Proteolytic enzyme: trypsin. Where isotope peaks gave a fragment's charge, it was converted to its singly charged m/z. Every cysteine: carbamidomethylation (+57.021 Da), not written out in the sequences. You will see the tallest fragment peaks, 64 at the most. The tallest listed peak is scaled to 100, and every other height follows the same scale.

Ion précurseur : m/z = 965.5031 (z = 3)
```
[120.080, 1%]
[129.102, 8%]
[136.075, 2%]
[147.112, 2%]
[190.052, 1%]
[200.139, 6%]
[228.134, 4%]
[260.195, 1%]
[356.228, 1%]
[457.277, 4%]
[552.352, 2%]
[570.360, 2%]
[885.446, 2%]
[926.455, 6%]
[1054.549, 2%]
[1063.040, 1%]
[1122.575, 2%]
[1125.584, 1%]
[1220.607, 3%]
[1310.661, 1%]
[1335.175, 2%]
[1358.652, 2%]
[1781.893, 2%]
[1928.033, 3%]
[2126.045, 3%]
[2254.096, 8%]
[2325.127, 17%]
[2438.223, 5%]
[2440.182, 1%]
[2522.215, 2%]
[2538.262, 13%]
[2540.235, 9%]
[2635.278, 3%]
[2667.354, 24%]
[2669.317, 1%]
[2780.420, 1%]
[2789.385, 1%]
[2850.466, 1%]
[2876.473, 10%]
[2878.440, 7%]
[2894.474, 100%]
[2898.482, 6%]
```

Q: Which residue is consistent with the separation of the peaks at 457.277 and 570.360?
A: They sit 113.083 apart, and that matches leucine or isoleucine (L/I) (residue mass 113.084).

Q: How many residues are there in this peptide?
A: 27 amino acid residues.

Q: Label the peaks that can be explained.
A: y1 = 147.112; y2 = 260.195; y9 = 926.455; y10 = 1054.549; y11 = 1125.584; y13 = 1310.661; y20²⁺ = 1063.040; y21 = 2254.096; y22 = 2325.127; y23 = 2438.223; y25 = 2667.354; y26 = 2780.420; b2 = 228.134; b3 = 356.228; b4 = 457.277; b5 = 570.360; b12 = 1358.652; b16²⁺ = 885.446; b25 = 2635.278; y1-H2O = 129.102; y24-NH3 = 2522.215; b5-H2O = 552.352; a2 = 200.139; p = 2894.474; immonium Y = 136.075

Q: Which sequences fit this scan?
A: NIKTIAECLADELINAAKGSSNSYAIK [0.99]

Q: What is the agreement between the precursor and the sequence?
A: Referenced to the computed m/z of 965.5025, the error is +0.7 ppm.

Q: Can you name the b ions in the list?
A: b2, b3, b4, b5, b12, b16 and b25.

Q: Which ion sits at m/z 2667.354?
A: m/z 2667.354 is labelled y25, which refers to the last 25 residues (KTIAECLADELINAAKGSSNSYAIK), charge 1+.

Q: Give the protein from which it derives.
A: Small ribosomal subunit protein uS7 (RPS5, P46782, Homo sapiens), residues 165 to 191; it is shared, with other genes numbering 1.